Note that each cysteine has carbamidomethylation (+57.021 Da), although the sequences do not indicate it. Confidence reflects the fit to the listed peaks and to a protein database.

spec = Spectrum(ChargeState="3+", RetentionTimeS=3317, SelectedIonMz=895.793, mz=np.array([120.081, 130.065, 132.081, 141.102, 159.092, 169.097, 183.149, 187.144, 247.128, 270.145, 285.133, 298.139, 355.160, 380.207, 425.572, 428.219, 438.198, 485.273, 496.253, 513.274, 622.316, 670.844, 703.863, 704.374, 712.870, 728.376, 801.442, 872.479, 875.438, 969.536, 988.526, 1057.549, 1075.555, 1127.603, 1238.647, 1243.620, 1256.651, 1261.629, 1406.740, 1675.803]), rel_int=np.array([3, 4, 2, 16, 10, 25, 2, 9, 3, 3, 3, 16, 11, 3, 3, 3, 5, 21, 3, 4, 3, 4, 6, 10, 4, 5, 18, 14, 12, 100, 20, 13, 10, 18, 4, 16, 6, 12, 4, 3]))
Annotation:
247.13 → y2 +LD
801.44 → y7
872.48 → y8 +A
969.54 → y9 +P
485.27 → y9 2+
1127.60 → y11 +GT
1256.65 → y12 +E
712.87 → y14 2+ +PA
728.38 → b6
875.44 → b7 +F
988.53 → b8 +L
1075.56 → b9 +S
1261.63 → b10 +W
1238.65 → y12-H2O
1406.74 → y14-H2O
703.86 → y14-H2O 2+
1057.55 → b9-H2O
1243.62 → b10-H2O
622.32 → b10-H2O 2+
670.84 → b11-H2O 2+
187.14 → a2
141.10 → int PA-CO
169.10 → int PA
270.15 → int TPA
285.13 → int FH
298.14 → int PAE
355.16 → int PAEG
513.27 → int PASTR
120.08 → immonium F
159.09 → immonium W
Best candidate: TLTQFHFLSWPAEGTPASTRPLLD (fairly high)
Modifications: none
Explained intensity: 91%
Neutral mass: 2684.357 Da

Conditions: Organism: Homo sapiens. Fragmentation | HCD.